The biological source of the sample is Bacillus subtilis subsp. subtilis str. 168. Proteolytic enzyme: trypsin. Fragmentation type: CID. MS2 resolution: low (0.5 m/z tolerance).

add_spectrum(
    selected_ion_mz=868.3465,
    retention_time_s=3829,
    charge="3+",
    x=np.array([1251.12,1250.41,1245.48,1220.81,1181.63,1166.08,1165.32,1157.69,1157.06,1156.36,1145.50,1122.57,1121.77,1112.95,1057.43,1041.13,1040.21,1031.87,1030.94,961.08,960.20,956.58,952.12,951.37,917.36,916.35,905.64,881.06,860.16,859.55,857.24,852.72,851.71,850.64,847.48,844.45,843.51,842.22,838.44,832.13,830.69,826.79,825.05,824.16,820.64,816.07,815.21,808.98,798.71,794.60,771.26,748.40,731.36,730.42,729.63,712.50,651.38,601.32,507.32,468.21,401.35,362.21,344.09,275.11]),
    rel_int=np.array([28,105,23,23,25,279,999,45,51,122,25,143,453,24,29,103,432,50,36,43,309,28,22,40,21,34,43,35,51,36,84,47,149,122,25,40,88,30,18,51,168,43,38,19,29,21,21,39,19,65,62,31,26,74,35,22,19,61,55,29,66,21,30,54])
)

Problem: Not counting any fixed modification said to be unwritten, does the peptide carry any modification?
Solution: Yes, it has carbamidomethylation on C2, carbamidomethylation on C5 and carbamidomethylation on C11.

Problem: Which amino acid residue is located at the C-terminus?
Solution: Lysine [K].

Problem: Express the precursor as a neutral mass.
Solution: 2602.018 Da, from (m/z − 1.00728) × 3.

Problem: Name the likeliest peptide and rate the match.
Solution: NC[Carbamidomethyl]SYC[Carbamidomethyl]SEDENC[Carbamidomethyl]NNLLEGYHPK, probability 0.99

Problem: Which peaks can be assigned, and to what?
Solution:
601.32: y5+
730.42: y6+ +E
843.51: y7+ +L
956.58: y8+ +L
794.60: y13++
851.71: y14++ +D
916.35: y15++ +E
960.20: y16++ +S
1040.21: y17++ +C[Carbamidomethyl]
1121.77: y18++ +Y
1165.32: y19++ +S
830.69: y20+++ +C[Carbamidomethyl]
275.11: b2+ +NC[Carbamidomethyl]
362.21: b3+ +S
1145.50: b9+
881.06: b14++
344.09: b3-H2O+
1156.36: y19-H2O++ or y19-NH3++
731.36: y6+ iso1
844.45: y7+ iso1

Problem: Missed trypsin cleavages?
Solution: None present.

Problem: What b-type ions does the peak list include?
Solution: b2, b3, b9 and b14.